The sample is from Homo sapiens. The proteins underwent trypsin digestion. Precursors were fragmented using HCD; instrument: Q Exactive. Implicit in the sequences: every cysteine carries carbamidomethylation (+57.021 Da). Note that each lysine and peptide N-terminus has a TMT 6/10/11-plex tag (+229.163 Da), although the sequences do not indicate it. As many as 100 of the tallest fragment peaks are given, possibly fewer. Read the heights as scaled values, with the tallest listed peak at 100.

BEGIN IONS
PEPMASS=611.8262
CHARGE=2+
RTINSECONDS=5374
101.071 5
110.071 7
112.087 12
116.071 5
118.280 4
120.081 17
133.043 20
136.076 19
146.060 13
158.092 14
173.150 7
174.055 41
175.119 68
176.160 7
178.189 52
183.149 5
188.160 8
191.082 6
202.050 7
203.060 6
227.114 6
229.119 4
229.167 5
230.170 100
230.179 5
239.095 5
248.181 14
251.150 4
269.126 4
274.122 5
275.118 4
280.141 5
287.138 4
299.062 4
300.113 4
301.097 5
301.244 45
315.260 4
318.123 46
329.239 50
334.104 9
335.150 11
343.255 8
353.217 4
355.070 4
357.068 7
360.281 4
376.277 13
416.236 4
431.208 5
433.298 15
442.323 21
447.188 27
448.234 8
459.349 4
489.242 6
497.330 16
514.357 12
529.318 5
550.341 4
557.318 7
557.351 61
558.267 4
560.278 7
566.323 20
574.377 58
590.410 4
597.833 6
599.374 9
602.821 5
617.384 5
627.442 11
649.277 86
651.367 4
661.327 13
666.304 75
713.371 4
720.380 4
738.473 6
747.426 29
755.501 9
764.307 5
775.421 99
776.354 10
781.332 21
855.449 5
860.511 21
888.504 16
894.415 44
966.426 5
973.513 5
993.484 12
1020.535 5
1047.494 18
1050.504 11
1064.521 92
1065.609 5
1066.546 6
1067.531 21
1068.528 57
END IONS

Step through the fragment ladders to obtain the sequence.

Since the precursor at m/z 611.8262 has charge 2+, its neutral mass is 1221.638 Da.

Here is the y series, read from the C-terminus and starting from water plus a proton (19.018):
y1 175.119: +156.101 = R
y2 335.150: +160.031 = C(+57.02)
y3 448.234: +113.084 = L/I
y? 666.304: +218.070 = a gap, perhaps A + M(+15.99), or M + S
y? 781.332: +115.028 = D
y? 894.415: +113.083 = L/I
What remains between the final y ion and the whole peptide (MH+)? 328.23 = V with the terminal +229.16

In the b series, reading runs from the N-terminus and begins at a proton (1.007):
b1 329.239: +328.232 = V with the terminal +229.16
b2 442.323: +113.084 = L/I
b3 557.351: +115.028 = D
b? 775.421: +218.070 = a gap, perhaps A + M(+15.99), or M + S
b? 888.504: +113.083 = L/I
End of the b ladder to MH+ - H2O: 316.13 = a gap, perhaps C(+57.02) + R

What the steps support is VLD(218.070 Da)LCR; they leave the rest open. Read L as L or I.

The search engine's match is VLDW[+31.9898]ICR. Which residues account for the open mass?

- W[+31.9898]: calculated 218.069, observed 218.070
Total: 1221.638 Da calculated, 1221.638 Da from the precursor.

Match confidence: strong
Peak assignments: y1 +R 175.119, y2 +C 335.150, y3 +I 448.234, y4 +W[+31.9898] 666.304, y5 +D 781.332, y6 +L 894.415, b1 +V 329.239, b2 +L 442.323, b3 +D 557.351, b4 +W[+31.9898] 775.421, b5 +I 888.504, y1-NH3 158.092, y2-NH3 318.123, y3-NH3 431.208, y4-NH3 649.277, y5-NH3 764.307, a1 301.244, a4 747.426, a5 860.511, prec-H2O++ 602.821, int. LDW[+31.9898] 447.188, R-NH3 immonium 112.087, C(cam) immonium 133.043, tag ion 230.170